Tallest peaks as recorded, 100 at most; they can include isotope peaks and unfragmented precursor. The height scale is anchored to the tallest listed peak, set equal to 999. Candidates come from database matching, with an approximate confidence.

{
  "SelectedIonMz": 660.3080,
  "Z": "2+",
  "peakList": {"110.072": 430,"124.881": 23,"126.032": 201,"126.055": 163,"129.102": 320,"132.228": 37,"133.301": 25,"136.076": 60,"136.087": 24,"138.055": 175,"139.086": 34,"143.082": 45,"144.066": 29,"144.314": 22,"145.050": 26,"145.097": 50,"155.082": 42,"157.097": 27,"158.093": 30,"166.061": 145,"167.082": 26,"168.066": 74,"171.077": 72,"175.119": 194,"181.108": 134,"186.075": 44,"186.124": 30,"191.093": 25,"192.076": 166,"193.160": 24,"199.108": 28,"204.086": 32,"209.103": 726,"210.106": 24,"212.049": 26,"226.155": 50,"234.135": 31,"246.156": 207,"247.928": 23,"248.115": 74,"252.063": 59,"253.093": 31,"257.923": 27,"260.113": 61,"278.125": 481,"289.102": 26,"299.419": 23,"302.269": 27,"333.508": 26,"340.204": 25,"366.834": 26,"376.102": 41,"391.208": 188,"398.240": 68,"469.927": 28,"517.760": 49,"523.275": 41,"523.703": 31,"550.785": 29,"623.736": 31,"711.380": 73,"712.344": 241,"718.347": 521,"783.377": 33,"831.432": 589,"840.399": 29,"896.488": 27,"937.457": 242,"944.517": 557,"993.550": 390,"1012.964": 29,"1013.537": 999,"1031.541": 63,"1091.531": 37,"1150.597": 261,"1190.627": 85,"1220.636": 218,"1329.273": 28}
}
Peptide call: AHS(+79.97)IIGNTAEAR
Assignment confidence: 99%
Formula: C51H87N18O21P
Theoretical neutral mass: 1318.6031 Da
Bonds covered: 6 of 11
Stretches of unproven order: A1-H2, G6-E10
Peak assignments: 110.072 = imm. H, 158.093 = y1-NH3, 175.119 = y1, 181.108 = a2, 191.093 = b2-H2O, 209.103 = b2, 210.106 = b2+i, 246.156 = y2, 278.125 = b3-H3PO4, 376.102 = b3, 391.208 = b4-H3PO4, 398.240 = int(IIGN), 718.347 = y7, 831.432 = y8, 944.517 = y9, 1013.537 = y10-H3PO4, 1150.597 = y11-H3PO4

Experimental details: Origin (species): Exaiptasia diaphana. Recorded for this sample: material: whole anemones; extract: TiO2 phosphopeptide enrichment after high pH fractionation. Proteolytic enzyme: trypsin. Fragment m/z values are singly charged equivalents where a charge could be assigned, and as recorded otherwise.